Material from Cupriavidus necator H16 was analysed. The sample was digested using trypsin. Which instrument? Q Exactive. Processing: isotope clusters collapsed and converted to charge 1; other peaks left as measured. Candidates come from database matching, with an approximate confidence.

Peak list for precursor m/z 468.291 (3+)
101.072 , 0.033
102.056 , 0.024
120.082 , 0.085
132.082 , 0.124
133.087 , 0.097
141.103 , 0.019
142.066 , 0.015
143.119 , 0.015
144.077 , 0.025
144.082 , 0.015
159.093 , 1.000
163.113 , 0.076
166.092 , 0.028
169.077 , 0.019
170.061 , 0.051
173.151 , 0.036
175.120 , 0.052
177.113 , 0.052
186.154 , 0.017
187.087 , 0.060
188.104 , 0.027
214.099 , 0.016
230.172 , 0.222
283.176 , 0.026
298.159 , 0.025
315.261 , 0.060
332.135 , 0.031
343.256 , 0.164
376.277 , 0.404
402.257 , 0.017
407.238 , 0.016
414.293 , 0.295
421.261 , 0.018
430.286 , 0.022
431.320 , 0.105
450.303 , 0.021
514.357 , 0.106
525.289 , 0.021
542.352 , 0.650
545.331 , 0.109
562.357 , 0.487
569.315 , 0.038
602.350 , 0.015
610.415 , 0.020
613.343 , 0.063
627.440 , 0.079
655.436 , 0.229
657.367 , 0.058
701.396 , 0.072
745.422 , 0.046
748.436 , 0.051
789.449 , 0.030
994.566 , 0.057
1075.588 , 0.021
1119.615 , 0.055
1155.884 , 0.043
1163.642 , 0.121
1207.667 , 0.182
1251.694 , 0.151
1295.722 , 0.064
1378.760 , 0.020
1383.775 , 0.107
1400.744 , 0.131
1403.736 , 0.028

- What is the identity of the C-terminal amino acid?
  Lysine, K.

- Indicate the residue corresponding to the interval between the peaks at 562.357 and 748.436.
  Spacing 186.079 -> tryptophan (W), residue mass 186.079.

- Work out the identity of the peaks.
  376.277 (y1 +K[+229.1629]), 562.357 (y2 +W), 748.436 (y3 +W), 343.256 (b1 +[+229.1629]-L), 414.293 (b2 +A), 542.352 (b3 +Q), 655.436 (b4 +L), 545.331 (y2-NH3), 315.261 (a1), 514.357 (a3), 627.440 (a4), 101.072 (imm. Q), 159.093 (imm. W), 230.172 (whole tag)

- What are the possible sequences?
  [+229.1629]-LAQLWWK[+229.1629]
Certainty: 0.99